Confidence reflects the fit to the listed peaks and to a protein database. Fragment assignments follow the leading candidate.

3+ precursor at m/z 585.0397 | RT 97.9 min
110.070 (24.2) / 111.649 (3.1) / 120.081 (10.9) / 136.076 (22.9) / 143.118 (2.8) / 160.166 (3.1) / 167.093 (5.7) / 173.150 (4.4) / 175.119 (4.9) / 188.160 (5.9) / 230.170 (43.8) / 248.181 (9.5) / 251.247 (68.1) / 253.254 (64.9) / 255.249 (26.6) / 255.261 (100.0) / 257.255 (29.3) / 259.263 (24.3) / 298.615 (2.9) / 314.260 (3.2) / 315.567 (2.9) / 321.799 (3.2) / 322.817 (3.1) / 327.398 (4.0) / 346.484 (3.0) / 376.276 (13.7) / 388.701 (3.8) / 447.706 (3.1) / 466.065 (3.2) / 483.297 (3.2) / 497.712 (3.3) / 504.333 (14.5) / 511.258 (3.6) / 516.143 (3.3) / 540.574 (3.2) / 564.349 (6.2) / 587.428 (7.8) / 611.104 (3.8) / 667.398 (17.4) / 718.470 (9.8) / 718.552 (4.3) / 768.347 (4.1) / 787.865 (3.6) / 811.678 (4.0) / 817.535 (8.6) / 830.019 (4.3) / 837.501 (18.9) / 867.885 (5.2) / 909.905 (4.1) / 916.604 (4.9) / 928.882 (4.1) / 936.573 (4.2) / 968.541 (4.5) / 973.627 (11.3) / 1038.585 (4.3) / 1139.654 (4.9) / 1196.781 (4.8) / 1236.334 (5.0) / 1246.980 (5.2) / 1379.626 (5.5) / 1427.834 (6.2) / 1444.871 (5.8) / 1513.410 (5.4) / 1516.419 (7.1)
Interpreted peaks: 230.170 -> whole tag; 136.076 -> imm(Y); 837.501 -> y5; 667.398 -> y3; 504.333 -> y2; 376.276 -> y1; 973.627 -> b5; 718.470 -> b2; 817.535 -> b3; 587.428 -> b1; 916.604 -> b4; 936.573 -> y6
Sequences that fit:
* [TMT6plex]-K[TMT6plex]MVVGIYQK[TMT6plex] 99%
Molecular formula: C73[13C]12H144N15[15N]3O18S
Calculated monoisotopic mass: 1752.0940 Da
Mass error: +1.8 ppm
Bond coverage: 8 of 8
Protein match: NAD(P)H oxidase (H2O2-forming) (MGAL_10B003361, A0A8B6EV54)
Organism: Mytilus galloprovincialis
Order not shown by the fragments: none

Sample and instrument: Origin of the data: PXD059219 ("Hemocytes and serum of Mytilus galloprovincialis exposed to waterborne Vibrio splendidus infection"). Biological source: Mytilus galloprovincialis. Experimental condition: run type: fraction series; material: hemocytes; tmt mix: 5 control and 5 Vibrio splendidus infected pools; fraction: high pH fraction 8. Proteins were subjected to digestion with trypsin. The experiment used LTQ Orbitrap Elite as its mass spectrometer.